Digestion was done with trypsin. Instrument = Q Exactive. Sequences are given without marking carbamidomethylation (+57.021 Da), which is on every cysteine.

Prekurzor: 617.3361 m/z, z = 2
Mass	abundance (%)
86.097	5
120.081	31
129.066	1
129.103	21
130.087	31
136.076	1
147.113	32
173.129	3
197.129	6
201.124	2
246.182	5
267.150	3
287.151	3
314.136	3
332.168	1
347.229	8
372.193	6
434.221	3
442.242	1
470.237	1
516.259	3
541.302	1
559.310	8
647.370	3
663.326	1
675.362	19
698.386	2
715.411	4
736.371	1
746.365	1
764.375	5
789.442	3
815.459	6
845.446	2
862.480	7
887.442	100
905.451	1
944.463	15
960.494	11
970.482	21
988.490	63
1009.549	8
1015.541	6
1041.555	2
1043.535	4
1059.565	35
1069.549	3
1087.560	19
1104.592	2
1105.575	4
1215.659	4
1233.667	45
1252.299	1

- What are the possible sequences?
  [Gln->pyro-Glu]-QIFFRPDTVK [very strong, 99%]

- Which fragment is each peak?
  887.442 = b7 | 988.490 = b8 | 1233.667 = precursor | 1059.565 = a9 | 147.113 = y1 | 130.087 = y1-NH3 | 120.081 = imm F | 129.103 = y1-H2O | 970.482 = b8-H2O | 675.362 = b5 | 1087.560 = b9 | 960.494 = a8 | 559.310 = y5 | 347.229 = y3 | 1009.549 = y8 | 862.480 = y7 | 197.129 = a2 | 372.193 = b3 | 86.097 = imm L/I | 246.182 = y2 | 715.411 = y6 | 1069.549 = b9-H2O | 173.129 = internal TV-CO | 516.259 = internal FRPD | 314.136 = internal PDT | 647.370 = a5 | 698.386 = y6-NH3 | 845.446 = y7-NH3 | 201.124 = internal TV | 541.302 = y5-H2O | 470.237 = internal RPDT